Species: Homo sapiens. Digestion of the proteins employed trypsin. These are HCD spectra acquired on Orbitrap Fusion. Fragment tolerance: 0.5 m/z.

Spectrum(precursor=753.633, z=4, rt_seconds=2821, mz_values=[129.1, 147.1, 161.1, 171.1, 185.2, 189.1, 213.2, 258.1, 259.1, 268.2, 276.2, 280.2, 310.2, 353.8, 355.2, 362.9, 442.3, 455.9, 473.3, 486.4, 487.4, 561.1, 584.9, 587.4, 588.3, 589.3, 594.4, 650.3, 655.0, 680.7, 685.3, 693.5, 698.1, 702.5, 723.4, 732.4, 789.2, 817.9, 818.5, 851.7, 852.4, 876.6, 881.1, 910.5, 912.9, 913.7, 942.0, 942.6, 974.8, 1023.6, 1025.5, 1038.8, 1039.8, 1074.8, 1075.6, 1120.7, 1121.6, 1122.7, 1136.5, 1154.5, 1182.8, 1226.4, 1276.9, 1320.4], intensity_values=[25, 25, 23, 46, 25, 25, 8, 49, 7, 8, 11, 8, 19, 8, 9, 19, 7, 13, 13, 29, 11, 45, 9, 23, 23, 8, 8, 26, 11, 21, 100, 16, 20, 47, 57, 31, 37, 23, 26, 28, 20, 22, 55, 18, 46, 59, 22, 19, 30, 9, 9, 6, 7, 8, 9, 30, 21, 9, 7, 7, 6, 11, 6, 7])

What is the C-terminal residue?
R, that is, arginine.

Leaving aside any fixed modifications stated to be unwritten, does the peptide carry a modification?
No modifications to list.

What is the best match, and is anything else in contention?
STSPSTSSEAEPVKTVDSTPLSVHTPTLR
Estimated confidence: 0.99

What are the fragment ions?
[(486.4, "y4"), (587.4, "y5"), (362.9, "y6++"), (910.5, "y8"), (455.9, "y8++"), (1023.6, "y9"), (1120.7, "y10"), (561.1, "y10++"), (655.0, "y12++"), (876.6, "y16++"), (584.9, "y16+++"), (974.8, "y18++"), (650.3, "y18+++"), (1074.8, "y20++"), (1182.8, "y22++"), (789.2, "y22+++"), (1226.4, "y23++"), (817.9, "y23+++"), (1276.9, "y24++"), (851.7, "y24+++"), (1320.4, "y25++"), (912.9, "y26+++"), (942.0, "y27+++"), (189.1, "b2"), (276.2, "b3"), (852.4, "b17++"), (171.1, "b2-H2O"), (258.1, "b3-H2O"), (355.2, "b4-H2O"), (442.3, "b5-H2O"), (161.1, "a2"), (487.4, "y4 13C"), (1121.6, "y10 13C")]

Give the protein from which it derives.
Isoform 2 of Serine/threonine-protein kinase MRCK alpha (CDC42BPA, Q5VT25-2), residues 990 to 1018.

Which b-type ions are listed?
b2, b3 and b17.